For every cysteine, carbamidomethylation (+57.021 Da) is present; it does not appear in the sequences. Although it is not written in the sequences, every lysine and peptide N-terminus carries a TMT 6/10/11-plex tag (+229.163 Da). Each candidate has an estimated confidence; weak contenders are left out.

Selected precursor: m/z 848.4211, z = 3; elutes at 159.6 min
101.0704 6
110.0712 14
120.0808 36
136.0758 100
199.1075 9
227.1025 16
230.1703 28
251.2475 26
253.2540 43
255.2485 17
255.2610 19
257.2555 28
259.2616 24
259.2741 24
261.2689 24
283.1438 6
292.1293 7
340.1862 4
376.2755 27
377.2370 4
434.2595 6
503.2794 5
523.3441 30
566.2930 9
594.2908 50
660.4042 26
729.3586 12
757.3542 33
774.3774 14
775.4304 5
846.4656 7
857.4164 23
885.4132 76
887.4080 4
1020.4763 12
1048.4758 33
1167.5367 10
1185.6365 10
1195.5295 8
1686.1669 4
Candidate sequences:
1. FGCYQYFYPELADHFK (secure, 99%)
Modified residues: only the fixed ones | Precursor mass error: +0.7 ppm | Bonds covered: 12 of 15 | Neutral mass: 2542.241 Da | Order not fixed by the main ion series: F7-Y8, P9-L11
Marked peaks: immonium Q at 101.0704; immonium H at 110.0712; immonium F at 120.0808; immonium Y at 136.0758; internal PE-CO at 199.1075; internal PE at 227.1025; intact tag at 230.1703; internal YQ at 292.1293; internal PEL at 340.1862; y1 at 376.2755; b1 at 377.2370; b2 at 434.2595; y2 at 523.3441; a3 at 566.2930; b3 at 594.2908; y3 at 660.4042; a4 at 729.3586; b4 at 757.3542; y4 at 775.4304; y5 at 846.4656; a5 at 857.4164; b5 at 885.4132; a6 at 1020.4763; b6 at 1048.4758; y8 at 1185.6365

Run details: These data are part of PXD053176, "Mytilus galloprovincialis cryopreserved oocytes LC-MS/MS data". The sample was obtained from Mytilus galloprovincialis. Recorded for this sample: material: oocytes; multiplexed conditions: seawater control, DMSO 1.5 M, ethylene glycol 1.5 M, each cryoprotectant with flash freezing or monitored slow freezing; fraction: 6. The proteins had been digested by trypsin. Instrument: LTQ Orbitrap Elite.